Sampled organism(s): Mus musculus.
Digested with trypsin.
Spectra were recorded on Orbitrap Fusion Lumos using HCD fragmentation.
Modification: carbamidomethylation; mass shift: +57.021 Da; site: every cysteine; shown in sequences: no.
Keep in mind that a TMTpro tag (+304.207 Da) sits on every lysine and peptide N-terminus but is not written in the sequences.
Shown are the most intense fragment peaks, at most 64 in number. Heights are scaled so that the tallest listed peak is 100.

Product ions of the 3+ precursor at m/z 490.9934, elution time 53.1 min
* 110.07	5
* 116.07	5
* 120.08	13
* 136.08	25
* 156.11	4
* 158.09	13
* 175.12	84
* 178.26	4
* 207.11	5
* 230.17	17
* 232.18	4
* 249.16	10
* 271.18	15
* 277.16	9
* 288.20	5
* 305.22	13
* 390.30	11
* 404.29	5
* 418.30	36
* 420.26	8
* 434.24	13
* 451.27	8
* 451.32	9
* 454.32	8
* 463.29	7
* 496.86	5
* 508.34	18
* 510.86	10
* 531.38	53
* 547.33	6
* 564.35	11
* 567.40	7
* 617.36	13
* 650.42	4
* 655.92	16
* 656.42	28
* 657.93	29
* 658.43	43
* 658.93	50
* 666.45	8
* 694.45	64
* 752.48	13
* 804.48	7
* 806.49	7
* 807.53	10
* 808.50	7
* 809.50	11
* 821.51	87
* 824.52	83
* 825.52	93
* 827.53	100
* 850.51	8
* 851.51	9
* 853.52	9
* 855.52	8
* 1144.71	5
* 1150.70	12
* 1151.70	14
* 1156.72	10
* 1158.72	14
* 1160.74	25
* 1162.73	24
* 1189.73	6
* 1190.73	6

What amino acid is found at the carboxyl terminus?
Arginine [R].

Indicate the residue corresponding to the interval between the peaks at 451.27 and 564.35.
It works out to 113.08, which fits leucine or isoleucine (L/I) (residue mass 113.08).

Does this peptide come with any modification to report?
Nope.

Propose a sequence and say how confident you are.
IKGILYR
Chance of being right: 98%
Runners-up: none

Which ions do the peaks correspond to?
m/z 136.08: immonium Y
m/z 158.09: y1-NH3
m/z 175.12: y1
m/z 305.22: tag ion
m/z 390.30: a1
m/z 418.30: b1
m/z 434.24: y3-NH3
m/z 451.27: y3
m/z 454.32: b3++
m/z 510.86: b4++
m/z 547.33: y4-NH3
m/z 564.35: y4
m/z 567.40: b5++